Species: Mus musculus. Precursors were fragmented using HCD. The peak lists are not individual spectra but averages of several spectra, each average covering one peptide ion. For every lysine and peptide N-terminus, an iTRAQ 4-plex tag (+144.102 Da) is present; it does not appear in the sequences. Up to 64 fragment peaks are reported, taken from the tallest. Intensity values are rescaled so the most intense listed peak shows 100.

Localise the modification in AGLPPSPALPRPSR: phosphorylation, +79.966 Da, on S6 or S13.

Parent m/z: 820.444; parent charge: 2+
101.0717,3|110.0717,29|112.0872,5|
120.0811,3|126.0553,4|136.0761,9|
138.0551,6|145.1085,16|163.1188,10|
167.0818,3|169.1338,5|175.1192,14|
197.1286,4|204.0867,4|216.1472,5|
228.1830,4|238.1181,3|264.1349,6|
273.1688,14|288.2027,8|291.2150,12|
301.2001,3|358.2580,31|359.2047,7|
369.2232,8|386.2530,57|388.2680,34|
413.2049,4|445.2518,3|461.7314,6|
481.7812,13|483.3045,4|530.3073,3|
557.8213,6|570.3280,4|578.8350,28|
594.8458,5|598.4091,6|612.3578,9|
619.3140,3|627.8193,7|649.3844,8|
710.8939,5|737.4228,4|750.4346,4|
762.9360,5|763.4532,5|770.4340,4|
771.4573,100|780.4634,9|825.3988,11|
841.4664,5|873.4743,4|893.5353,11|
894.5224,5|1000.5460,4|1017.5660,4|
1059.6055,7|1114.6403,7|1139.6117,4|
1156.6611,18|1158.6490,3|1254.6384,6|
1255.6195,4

The modification is located at S6, i.e. AGLPPS(+79.97)PALPRPSR. ion(s): y3 at 359.2047, y5 at 612.3578 and y8 at 893.5353 | fits: S6 | does not fit: S13.

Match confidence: 99%
Peaks accounted for: imm(R-17) = 112.0872; tag ion = 145.1085; y1 = 175.1192; b1 = 216.1472; b2 = 273.1688; a3 = 358.2580; y3 = 359.2047; b3 = 386.2530; y9-98(2+) = 481.7812; b4 = 483.3045; y10-98(2+) = 530.3073; y11-98(2+) = 578.8350; y5 = 612.3578; y11-17(2+) = 619.3140; y11(2+) = 627.8193; b6-98 = 649.3844; prec-98(2+) = 771.4573; y8 = 893.5353; y10-98 = 1059.6055; y11-98 = 1156.6611; y11 = 1254.6384